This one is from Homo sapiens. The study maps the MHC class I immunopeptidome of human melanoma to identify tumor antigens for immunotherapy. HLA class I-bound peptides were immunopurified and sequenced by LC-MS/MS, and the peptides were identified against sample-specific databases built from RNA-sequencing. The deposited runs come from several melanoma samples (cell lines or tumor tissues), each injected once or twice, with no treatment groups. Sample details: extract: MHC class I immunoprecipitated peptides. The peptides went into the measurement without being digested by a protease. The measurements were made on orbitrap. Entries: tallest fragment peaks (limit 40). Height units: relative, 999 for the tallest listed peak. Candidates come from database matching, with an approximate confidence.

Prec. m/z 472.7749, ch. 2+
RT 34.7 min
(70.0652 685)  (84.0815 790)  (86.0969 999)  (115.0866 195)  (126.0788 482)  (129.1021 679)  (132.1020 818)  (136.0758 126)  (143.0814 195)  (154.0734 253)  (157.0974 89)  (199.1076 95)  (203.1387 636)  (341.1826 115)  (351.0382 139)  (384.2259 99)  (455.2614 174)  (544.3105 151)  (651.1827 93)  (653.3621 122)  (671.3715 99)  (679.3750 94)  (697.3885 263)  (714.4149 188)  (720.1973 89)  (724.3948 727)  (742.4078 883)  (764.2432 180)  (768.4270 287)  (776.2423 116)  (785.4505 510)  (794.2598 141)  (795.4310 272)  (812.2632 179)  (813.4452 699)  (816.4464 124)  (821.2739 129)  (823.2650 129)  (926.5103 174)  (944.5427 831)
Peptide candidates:
1. KTKDPTAAL: confident, 99%
Chemical formula: C41H73N11O14 | Calculated monoisotopic mass: 943.5338 Da | Error: +1.5 ppm | Intensity explained: 72% | Bonds covered: 4 of 8 | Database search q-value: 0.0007 | Protein: Pseudouridylate synthase 7 homolog (PUS7, Q96PZ0) | Residues: 427-435
Fragment annotation: {"70.07": "imm. P", "84.08": "imm. K-NH3", "86.10": "imm. L/I", "115.09": "int AA-CO", "132.10": "y1+", "143.08": "int AA", "199.11": "int PT", "203.14": "y2+", "341.18": "int KDP", "455.26": "b4-H2O+", "653.36": "b6-H2O+", "671.37": "b6+", "697.39": "y7-H2O+", "714.41": "a7+", "724.39": "b7-H2O+", "742.41": "b7+", "785.45": "a8+", "795.43": "b8-H2O+", "813.45": "b8+", "816.45": "y8+", "944.54": "prec+"}